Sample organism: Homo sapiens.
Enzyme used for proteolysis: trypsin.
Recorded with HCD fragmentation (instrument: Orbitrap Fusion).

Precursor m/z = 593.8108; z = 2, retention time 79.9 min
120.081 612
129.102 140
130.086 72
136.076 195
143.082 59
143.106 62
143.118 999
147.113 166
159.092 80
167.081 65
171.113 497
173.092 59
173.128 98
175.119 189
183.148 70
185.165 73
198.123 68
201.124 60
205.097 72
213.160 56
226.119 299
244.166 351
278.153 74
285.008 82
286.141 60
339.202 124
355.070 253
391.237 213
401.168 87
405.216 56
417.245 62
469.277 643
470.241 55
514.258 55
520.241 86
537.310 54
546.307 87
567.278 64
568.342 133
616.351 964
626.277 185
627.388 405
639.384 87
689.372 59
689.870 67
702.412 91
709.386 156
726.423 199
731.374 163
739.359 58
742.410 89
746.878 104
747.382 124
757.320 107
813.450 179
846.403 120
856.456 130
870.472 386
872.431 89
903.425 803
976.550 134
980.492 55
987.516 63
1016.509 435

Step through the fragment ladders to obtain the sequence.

Taking the precursor at m/z 593.8108 with its charge of 2+, we get a neutral mass of 1185.607 Da.

In the y series, reading runs from the C-terminus and begins at water plus a proton (19.018):
y1 147.113: +128.095 = K
y2 278.153: +131.040 = M
y3 391.237: +113.084 = L/I
y5 616.351: +225.114 = a gap (could be P + Q, in either order)
y6 731.374: +115.023 = D
y7 846.403: +115.029 = D
y8 903.425: +57.022 = G
y9 1016.509: +113.084 = L/I
Gap between the last y ion and the whole peptide (MH+): 170.11 = a gap (could be A + V, or G + L/I, in either order)

The steps fix {170.11}LGDD{225.114}LMK, where a mass stands for residues that they leave open. I and L are not distinguished.

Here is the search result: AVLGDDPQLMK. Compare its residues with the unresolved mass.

170.11 Da is AV, whose residues add up to 170.106.
225.114 Da is PQ, whose residues add up to 225.111.
Total: 1185.606 Da calculated, 1185.607 Da from the precursor.

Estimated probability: 99%
Peak annotations: 129.102 is y1-H2O+; 130.086 is y1-NH3+; 143.118 is a2+; 147.113 is y1+; 171.113 is b2+; 278.153 is y2+; 286.141 is internal LGD; 339.202 is internal PQL; 391.237 is y3+; 401.168 is internal LGDD; 470.241 is internal PQLM; 616.351 is y5+; 731.374 is y6+; 846.403 is y7+; 903.425 is y8+; 1016.509 is y9+
Probable second peptide in the scan: GIFGSSAVPQPK [z=2] - 244.166 is y2+; 469.277 is y4+; 568.342 is y5+; 639.384 is y6+; 813.450 is y8+; 870.472 is y9+